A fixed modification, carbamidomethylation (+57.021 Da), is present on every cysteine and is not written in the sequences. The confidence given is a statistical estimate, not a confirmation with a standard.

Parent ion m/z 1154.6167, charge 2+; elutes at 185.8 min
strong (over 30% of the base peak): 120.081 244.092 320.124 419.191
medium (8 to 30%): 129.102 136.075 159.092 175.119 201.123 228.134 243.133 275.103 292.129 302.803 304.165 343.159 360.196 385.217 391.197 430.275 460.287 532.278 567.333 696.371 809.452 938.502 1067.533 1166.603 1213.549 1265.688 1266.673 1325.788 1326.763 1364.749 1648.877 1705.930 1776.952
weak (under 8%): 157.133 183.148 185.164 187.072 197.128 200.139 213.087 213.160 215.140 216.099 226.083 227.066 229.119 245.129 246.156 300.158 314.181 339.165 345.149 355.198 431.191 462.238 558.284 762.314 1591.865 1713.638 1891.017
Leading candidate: DGFVIAGGGGIVVVEELEHALAR
Probability correct: 99%
Not ruled out: none close
Modified residues: none
Formula: C103H166N28O32
Theoretical neutral mass: 2307.2223 Da
Mass error: -1.5 ppm
Bond coverage: 17 of 22
Protein match: 3-oxoacyl-[acyl-carrier-protein] synthase 1 (fabB, B4EZG2)
Residues: 225-247
Precursor neutral mass: 2307.219 Da
Residues whose order the peaks leave open: D1-F3, G9-I11, A20-L21
Assigned peaks:
y1	175.12
y2	246.16
y4	430.28
y5	567.33
y6	696.37
y7	809.45
y8	938.50
y9	1067.53
y10	1166.60
y11	1265.69
y12	1364.75
y15	1591.87
y16	1648.88
y17	1705.93
y18	1776.95
b3	320.12
b4	419.19
b5	532.28
a3	292.13
a4	391.20
internal-VI-CO	185.16
internal-VE-CO	201.12
internal-VI	213.16
internal-EL-CO	215.14
internal-GGI	228.13
internal-VE	229.12
internal-EL	243.13
internal-GFV	304.17
F immonium	120.08

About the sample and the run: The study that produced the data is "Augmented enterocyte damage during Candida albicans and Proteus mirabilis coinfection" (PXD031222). The study's record names Candida albicans and Proteus mirabilis HI4320. The sample: strain: HI4320; medium: KBM cell culture medium; treatment: none (unconditioned medium); time: 5 h. The protein sample was treated with trypsin for digestion. Measured on Q Exactive HF.